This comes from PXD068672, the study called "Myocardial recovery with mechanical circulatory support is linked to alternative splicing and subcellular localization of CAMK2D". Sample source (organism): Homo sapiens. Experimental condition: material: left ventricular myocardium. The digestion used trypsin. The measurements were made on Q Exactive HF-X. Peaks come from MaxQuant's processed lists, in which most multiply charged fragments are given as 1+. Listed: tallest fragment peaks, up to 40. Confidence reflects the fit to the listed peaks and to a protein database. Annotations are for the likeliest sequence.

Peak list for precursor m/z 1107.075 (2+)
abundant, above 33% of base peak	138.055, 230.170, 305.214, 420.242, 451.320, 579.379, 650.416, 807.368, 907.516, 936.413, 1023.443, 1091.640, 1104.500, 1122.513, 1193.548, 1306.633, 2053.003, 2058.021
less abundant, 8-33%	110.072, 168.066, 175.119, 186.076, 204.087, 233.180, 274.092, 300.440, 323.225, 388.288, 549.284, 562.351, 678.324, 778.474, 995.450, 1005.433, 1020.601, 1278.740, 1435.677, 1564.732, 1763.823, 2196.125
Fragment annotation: tag ion (305.214), b(1) (420.242), y(1) (451.320), b(2) (549.284), y(2)-NH3 (562.351), y(2) (579.379), y(3) (650.416), b(3) (678.324), y(4) (778.474), b(4) (807.368), y(5) (907.516), b(5) (936.413), a(6) (995.450), b(6)-H2O (1005.433), y(6) (1020.601), b(6) (1023.443), y(7) (1091.640), b(7)-H2O (1104.500), b(7) (1122.513), b(8) (1193.548), b(9) (1306.633), b(10) (1435.677)
Interpretation: [TMTpro]-DEEEESVALEQAQK[TMTpro]
Probability: 99%
Could also be: nothing close
Modified residues: a TMTpro tag on the N-terminus and a TMTpro tag on K14; Explained intensity: 69%; Bonds covered: 13 of 13; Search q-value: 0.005; Source protein: Caveolae-associated protein 2 (CAVIN2, O95810); Protein positions: 379-392; Precursor neutral mass: 2212.135 Da; Termini: one end was not made by the enzyme; Order taken from the database: none